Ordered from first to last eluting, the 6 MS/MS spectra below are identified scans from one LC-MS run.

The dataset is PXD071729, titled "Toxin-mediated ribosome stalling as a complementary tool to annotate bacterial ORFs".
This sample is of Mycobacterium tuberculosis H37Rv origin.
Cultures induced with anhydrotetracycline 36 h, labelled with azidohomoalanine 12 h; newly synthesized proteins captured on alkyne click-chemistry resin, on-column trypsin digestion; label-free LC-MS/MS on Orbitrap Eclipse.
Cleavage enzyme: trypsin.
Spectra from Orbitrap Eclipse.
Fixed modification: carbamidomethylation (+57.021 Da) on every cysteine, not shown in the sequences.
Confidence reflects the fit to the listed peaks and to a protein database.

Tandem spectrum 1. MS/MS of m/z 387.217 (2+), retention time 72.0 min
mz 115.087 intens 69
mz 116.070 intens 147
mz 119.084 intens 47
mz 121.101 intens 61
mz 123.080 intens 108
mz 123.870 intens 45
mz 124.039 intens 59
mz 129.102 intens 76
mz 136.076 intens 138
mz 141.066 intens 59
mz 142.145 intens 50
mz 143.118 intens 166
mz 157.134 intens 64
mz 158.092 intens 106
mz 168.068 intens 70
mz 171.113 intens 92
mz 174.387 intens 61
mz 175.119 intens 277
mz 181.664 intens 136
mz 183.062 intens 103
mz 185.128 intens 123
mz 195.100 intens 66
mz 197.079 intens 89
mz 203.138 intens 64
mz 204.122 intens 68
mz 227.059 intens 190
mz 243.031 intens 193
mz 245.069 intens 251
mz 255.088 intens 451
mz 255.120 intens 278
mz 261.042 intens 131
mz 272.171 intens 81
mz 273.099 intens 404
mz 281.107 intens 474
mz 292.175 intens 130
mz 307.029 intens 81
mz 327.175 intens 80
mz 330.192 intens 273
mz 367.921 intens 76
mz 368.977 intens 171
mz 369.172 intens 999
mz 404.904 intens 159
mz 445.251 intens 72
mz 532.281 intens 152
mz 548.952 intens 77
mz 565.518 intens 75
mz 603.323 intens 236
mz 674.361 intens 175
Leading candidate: VAASGVNR (prob. 0.99)
Fragment matches:
175.119	y1
603.323	y6
674.361	y7
143.118	a2
532.281	y5
158.092	y1-NH3
171.113	b2
445.251	y4

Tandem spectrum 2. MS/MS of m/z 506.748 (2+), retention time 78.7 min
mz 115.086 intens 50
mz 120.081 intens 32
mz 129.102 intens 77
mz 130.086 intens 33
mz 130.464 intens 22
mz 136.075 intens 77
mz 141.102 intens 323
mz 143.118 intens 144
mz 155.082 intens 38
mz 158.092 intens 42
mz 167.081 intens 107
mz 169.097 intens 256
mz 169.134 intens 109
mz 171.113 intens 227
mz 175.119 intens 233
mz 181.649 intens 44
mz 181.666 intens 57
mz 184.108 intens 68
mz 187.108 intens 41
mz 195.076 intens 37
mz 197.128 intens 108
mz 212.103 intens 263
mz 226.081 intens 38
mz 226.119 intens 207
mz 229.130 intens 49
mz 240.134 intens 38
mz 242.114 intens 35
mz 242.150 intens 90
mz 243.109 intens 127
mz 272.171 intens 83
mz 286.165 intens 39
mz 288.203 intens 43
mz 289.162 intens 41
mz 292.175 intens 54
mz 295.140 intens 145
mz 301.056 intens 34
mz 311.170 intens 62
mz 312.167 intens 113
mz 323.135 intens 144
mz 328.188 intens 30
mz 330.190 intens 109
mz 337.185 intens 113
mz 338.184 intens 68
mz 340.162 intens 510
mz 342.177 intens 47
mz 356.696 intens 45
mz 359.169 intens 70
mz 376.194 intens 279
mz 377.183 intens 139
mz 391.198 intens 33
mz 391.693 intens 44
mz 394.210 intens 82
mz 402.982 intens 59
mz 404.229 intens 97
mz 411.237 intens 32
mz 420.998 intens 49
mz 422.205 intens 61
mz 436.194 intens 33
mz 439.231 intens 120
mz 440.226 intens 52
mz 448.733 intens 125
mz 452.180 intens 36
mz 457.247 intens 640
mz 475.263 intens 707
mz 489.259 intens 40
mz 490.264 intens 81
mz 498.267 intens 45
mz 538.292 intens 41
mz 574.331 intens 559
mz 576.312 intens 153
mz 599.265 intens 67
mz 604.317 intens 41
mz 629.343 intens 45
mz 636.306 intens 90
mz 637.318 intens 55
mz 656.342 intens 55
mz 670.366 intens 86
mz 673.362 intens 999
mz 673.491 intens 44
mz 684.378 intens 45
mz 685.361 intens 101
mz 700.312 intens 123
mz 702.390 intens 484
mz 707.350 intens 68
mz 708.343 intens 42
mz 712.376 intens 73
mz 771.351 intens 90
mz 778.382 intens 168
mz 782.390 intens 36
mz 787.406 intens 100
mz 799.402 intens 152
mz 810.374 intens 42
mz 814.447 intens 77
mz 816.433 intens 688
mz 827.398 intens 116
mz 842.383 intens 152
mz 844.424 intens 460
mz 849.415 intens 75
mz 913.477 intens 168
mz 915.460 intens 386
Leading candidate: VAAATYM[Oxidation]GGR (prob. 0.90)
Fragment matches:
175.119	y1
171.113	b2
778.382	y8-CH4SO
842.383	y8
143.118	a2
700.312	y6
242.150	b3
636.306	y6-CH4SO
771.351	y7
136.075	immonium Y
707.350	y7-CH4SO
599.265	y5
158.092	y1-NH3
289.162	y3
436.194	y4
Probably mixed in: VPNQVVSNR, 2+, precursor 506.78. Ions: b2 197.128, b3 311.170, y3 376.194, b4 439.231, y4 475.263, y5 574.331, y6 702.390, y7 816.433

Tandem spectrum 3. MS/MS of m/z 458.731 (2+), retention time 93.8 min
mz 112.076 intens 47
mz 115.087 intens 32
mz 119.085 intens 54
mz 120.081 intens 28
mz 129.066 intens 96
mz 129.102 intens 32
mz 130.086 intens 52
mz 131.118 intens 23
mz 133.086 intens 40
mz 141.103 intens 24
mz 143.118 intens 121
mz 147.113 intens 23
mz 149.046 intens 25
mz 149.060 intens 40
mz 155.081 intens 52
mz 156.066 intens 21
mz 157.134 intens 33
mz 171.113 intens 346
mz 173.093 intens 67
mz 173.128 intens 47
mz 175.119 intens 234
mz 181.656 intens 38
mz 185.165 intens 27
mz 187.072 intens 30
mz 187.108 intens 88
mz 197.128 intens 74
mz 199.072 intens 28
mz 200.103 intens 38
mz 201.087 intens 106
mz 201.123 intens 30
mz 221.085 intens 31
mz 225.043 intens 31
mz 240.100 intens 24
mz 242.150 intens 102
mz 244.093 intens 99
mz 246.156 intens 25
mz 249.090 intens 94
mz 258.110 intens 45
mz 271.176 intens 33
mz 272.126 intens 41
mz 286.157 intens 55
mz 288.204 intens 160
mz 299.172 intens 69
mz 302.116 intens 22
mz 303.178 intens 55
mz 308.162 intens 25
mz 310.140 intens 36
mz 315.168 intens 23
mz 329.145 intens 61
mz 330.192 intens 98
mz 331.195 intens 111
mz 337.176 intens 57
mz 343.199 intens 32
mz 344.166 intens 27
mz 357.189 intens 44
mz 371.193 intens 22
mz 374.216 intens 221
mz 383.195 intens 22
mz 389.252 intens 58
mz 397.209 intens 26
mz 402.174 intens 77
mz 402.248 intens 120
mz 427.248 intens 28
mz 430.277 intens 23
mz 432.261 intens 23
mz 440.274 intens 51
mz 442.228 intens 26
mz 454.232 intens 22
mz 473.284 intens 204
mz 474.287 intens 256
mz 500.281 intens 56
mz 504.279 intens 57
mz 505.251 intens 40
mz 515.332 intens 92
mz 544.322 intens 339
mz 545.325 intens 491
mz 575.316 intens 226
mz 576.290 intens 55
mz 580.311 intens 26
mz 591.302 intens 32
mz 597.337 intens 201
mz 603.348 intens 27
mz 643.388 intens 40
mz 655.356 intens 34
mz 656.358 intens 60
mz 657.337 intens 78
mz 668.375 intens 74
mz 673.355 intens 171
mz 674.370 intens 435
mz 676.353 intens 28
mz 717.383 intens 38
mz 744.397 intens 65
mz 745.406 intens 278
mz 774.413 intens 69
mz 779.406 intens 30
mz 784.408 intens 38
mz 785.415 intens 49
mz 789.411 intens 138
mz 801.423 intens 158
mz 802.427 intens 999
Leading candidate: M[Oxidation]TAPPDLR (prob. 0.90)
Fragment matches:
175.119	y1
597.337	y5
288.204	y2
249.090	b2
668.375	y6
299.172	y5++
500.281	y4
271.176	y2-NH3
580.311	y5-NH3
302.116	b3-H2O
Probably mixed in: LGAEAVAQR, 2+, precursor 457.76. Ions: b2 171.113, b3 242.150, y2 303.178, b4 371.193, y3 374.216, b5 442.228, y4 473.284, y5 544.322, y7 744.397, y8 801.423

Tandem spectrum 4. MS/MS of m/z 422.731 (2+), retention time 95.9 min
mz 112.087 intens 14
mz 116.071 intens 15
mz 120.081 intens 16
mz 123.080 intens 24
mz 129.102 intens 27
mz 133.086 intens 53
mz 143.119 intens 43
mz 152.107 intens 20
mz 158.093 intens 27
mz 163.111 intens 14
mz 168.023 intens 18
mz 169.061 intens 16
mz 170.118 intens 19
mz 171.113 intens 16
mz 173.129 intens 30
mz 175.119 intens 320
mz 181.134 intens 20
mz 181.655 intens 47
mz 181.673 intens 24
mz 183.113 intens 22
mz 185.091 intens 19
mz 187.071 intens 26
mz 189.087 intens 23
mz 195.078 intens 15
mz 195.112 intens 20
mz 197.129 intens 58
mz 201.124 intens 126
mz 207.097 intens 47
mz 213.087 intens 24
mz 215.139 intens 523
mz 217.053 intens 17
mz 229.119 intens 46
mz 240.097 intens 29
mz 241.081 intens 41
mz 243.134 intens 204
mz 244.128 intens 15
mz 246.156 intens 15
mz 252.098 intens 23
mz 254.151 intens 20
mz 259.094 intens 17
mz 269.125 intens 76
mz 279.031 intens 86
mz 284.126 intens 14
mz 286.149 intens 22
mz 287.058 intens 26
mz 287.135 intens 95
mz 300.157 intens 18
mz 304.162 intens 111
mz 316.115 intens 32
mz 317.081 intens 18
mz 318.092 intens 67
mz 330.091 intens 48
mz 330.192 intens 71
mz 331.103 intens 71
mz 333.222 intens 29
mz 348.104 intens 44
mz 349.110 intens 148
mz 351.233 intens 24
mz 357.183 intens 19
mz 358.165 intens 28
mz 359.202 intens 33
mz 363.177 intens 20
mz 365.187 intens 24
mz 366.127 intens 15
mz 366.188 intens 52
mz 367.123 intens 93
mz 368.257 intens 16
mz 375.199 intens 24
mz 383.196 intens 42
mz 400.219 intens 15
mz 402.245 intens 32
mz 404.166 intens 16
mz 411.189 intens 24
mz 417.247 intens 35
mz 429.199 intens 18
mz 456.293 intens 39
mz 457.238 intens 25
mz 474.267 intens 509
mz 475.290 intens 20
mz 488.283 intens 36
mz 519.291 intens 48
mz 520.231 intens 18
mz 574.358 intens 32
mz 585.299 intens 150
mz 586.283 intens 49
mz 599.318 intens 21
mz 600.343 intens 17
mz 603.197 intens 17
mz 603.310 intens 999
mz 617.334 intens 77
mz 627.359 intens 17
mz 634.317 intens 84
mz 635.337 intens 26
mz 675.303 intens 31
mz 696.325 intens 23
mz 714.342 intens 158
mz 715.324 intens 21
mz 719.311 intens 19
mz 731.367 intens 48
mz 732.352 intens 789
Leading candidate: LQDALER (prob. 0.99)
Fragment matches:
603.310	y5
175.119	y1
714.342	y6-NH3
585.299	y5-H2O
304.162	y2
287.135	y2-NH3
366.188	y6++
586.283	y5-NH3
731.367	y6
488.283	y4
417.247	y3
158.093	y1-NH3
411.189	b4-NH3
286.149	y2-H2O
300.157	int. DAL
429.199	int. DALE
400.219	y3-NH3
112.087	immonium R-NH3

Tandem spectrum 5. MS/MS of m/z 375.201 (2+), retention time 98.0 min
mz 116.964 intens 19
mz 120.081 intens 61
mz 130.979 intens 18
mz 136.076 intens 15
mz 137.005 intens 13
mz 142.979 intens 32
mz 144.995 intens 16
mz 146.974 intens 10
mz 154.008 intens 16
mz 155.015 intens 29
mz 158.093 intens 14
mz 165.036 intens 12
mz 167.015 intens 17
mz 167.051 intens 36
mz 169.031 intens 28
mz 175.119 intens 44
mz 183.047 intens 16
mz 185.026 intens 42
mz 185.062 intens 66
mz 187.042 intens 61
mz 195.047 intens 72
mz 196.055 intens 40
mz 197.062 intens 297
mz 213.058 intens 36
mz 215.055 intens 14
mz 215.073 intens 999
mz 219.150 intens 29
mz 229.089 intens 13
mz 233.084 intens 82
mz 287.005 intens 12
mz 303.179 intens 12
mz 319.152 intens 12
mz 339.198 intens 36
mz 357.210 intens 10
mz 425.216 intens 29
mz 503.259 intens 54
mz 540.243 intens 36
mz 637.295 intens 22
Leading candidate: FVAEGAR (prob. 0.90)
Fragment matches:
120.081	immonium F
503.259	y5
175.119	y1
219.150	a2
158.093	y1-NH3
303.179	y3

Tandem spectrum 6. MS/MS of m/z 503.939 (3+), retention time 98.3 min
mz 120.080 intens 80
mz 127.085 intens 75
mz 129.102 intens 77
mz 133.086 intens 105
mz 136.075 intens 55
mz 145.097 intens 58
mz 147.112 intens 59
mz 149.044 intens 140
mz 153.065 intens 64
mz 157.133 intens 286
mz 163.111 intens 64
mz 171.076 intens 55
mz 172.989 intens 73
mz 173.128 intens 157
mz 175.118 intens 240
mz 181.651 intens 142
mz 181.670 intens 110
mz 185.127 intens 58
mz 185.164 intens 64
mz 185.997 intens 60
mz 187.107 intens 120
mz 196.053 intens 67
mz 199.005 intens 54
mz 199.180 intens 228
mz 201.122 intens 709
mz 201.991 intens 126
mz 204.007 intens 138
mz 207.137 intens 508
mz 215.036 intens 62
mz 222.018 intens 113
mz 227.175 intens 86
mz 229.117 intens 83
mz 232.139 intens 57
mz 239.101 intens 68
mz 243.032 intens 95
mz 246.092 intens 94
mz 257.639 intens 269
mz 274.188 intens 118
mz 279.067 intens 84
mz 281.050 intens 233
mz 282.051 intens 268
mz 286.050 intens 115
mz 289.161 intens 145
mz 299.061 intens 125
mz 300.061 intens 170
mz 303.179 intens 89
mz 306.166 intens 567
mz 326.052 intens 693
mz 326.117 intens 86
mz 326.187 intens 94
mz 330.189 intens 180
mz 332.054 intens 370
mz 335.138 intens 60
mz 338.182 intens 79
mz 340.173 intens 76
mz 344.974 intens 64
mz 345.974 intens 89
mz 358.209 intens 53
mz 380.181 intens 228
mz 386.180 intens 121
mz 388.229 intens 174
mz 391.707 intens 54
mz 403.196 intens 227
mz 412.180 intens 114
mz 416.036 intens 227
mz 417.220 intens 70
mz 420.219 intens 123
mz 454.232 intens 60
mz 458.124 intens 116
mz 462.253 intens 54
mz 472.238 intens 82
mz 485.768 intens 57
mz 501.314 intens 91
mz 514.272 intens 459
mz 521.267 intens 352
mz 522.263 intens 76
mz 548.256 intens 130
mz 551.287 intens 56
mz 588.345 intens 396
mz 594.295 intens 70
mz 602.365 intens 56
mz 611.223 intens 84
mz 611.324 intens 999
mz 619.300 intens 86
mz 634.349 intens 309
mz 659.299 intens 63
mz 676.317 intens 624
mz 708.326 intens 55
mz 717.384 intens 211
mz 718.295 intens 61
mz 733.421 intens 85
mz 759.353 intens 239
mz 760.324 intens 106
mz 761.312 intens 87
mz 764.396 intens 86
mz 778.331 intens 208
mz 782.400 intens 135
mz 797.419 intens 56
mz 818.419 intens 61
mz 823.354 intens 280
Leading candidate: ILEGTQASVPPQGGR (prob. 0.99)
Fragment matches:
611.324	y6
306.166	y6++
514.272	y5
257.639	y5++
175.118	y1
199.180	a2
289.161	y3
782.400	b8-H2O
227.175	b2
417.220	y4
594.295	y6-NH3
232.139	y2
797.419	y8